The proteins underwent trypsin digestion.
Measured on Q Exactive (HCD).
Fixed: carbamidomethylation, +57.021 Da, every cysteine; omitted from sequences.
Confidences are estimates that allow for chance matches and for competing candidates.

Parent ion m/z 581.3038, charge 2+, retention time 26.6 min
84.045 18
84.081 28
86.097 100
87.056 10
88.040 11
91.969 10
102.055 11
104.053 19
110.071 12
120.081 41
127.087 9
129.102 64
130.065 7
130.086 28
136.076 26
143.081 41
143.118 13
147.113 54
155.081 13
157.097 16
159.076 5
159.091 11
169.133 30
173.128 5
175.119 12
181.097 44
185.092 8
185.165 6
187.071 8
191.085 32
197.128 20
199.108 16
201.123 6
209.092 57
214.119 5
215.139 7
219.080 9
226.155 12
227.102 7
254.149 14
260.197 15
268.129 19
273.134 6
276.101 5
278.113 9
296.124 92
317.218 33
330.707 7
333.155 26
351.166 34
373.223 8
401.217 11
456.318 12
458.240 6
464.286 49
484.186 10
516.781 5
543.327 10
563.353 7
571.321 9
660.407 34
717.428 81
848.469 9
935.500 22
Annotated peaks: [(147.11, "y1 +K"), (260.20, "y2 +I"), (317.22, "y3 +G"), (464.29, "y4 +F"), (563.35, "y5 +V"), (660.41, "y6 +P"), (330.71, "y6++"), (717.43, "y7 +G"), (848.47, "y8 +M"), (935.50, "y9 +S"), (516.78, "y10++ +P"), (227.10, "b2 +EP"), (129.10, "y1-H2O"), (130.09, "y1-NH3"), (209.09, "b2-H2O"), (296.12, "b3-H2O"), (484.19, "b5-H2O"), (102.06, "a1"), (199.11, "a2"), (127.09, "internal GP-CO"), (155.08, "internal GP"), (157.10, "internal PS-CO"), (169.13, "internal PV-CO"), (185.09, "internal PS"), (191.09, "internal SM-CO"), (197.13, "internal PV"), (219.08, "internal SM"), (254.15, "internal GPV"), (276.10, "internal SMG"), (401.22, "internal GPVF"), (84.05, "imm(E-H2O)"), (84.08, "imm(K-NH3)"), (86.10, "imm(L/I)"), (104.05, "imm(M)"), (120.08, "imm(F)")]
Best candidate: EPSMGPVFGIK (confidence 99%)
Modified residues: none
Share of listed intensity explained: 71%
Backbone bonds with an ion: 10 of 10
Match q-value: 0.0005
Residues the ladder does not order: none